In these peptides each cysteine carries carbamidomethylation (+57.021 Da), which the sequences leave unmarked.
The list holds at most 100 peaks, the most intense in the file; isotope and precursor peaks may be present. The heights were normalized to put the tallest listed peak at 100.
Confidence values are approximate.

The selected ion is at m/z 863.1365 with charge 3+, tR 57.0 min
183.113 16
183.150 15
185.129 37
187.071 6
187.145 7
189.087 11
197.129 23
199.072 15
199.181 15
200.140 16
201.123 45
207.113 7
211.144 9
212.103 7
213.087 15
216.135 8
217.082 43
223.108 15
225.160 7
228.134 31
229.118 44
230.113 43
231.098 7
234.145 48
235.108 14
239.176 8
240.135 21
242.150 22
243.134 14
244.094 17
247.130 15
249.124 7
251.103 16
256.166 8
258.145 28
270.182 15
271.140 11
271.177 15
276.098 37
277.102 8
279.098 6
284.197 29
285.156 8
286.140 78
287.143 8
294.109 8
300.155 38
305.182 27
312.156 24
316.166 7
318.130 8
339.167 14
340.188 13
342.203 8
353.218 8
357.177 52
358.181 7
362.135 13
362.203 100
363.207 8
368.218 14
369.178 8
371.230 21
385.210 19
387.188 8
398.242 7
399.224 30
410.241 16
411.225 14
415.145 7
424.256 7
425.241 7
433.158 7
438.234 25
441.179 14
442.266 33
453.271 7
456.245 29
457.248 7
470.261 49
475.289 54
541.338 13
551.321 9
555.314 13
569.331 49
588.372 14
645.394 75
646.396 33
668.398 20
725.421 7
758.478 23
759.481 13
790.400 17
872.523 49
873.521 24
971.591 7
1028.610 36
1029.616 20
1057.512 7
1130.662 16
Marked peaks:
234.145 y2
305.182 y3
362.203 y4
475.289 y5
588.372 y6
645.394 y7
758.478 y8
872.523 y9
971.591 y10
1028.610 y11
286.140 b3
399.224 b4
470.261 b5
569.331 b6
668.398 b7
725.421 b8
216.135 y2-H2O
371.230 y8-NH3++
551.321 b6-H2O
258.145 a3
442.266 a5
541.338 a6
242.150 int LGA
256.166 int VVG
270.182 int AVV
271.140 int GVN
284.197 int LAV
285.156 int NLG
300.155 int DLA
318.130 int SET
342.203 int LDL
387.188 int GLSE
398.242 int NLGL
433.158 int SETD
287.143 b3 13C
363.207 y4 13C
646.396 y7 13C
759.481 y8 13C
873.521 y9 13C
1029.616 y11 13C
Assignment: GLDLAVVGLSETDSTTGVNLGLLGASK
Match probability: 0.99
Competing matches: none
Modified residues: none; Monoisotopic mass: 2586.3752 Da; Mass error: +4.8 ppm; Cleavages seen: 16 of 26; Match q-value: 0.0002; Residues whose order the peaks leave open: G1-D3, L9-T16, S26-K27

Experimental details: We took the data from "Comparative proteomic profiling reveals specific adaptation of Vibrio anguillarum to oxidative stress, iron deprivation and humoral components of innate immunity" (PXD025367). The sample was sourced from Vibrio anguillarum. The study examines how the fish pathogen Vibrio anguillarum adapts its proteome to conditions mimicking vibriosis: growth phase, oxidative stress, iron limitation and exposure to salmon serum (complement). Cell pellets and secretomes were profiled by label-free proteomics. Digestion of the proteins employed trypsin. Acquired on Q Exactive with HCD.